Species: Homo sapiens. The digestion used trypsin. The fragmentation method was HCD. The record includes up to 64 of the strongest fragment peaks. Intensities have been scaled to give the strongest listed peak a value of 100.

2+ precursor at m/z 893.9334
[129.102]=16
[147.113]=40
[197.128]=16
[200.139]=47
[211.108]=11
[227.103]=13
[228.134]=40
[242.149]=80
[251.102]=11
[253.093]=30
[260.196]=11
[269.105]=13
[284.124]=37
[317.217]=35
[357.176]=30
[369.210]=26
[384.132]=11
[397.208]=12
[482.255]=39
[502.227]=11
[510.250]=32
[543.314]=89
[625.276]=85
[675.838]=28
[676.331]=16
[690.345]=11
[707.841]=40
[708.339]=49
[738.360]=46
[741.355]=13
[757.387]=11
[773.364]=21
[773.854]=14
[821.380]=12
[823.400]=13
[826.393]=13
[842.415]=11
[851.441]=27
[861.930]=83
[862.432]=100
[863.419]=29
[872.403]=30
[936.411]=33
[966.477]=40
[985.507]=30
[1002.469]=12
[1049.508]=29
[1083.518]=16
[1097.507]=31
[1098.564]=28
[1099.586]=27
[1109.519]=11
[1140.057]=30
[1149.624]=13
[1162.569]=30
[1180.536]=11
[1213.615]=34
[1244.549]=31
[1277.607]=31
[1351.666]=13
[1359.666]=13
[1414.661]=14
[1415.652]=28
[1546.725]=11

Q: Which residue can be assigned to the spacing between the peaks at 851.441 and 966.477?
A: The distance between the peaks is 115.036, which fits the residue mass of aspartate (D), 115.027.

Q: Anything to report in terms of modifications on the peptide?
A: Yes, record oxidation on M11.

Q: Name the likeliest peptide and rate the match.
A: AAVMHDILDMM(ox)PEGIK, probability 0.99

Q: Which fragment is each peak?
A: 147.113 y1; 260.196 y2; 317.217 y3; 543.314 y5; 690.345 y6; 821.380 y7; 936.411 y8; 1049.508 y9; 1162.569 y10; 1277.607 y11; 1414.661 y12; 707.841 y12++; 773.364 y13++; 242.149 b3; 510.250 b5; 625.276 b6; 738.360 b7; 851.441 b8; 966.477 b9; 1097.507 b10; 1244.549 b11; 129.102 y1-H2O; 757.387 y7-CH4SO; 1213.615 y11-CH4SO; 675.838 y12-CH4SO++; 741.355 y13-CH4SO++; 482.255 a5; 861.930 prec-CH4SO++; 227.103 int PE; 253.093 int HD; 269.105 int MH; 284.124 int PEG; 384.132 int MHD; 397.208 int PEGI; 708.339 y12++ isotope; 862.432 prec-CH4SO++ isotope

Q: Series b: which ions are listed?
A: b3, b5, b6, b7, b8, b9, b10 and b11.

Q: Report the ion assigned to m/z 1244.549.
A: Identity of m/z 1244.549: b11 - the first 11 residues (AAVMHDILDMM), charge 1+.

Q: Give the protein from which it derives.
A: Pre-mRNA-processing-splicing factor 8 (PRPF8, Q6P2Q9), residues 687 to 702.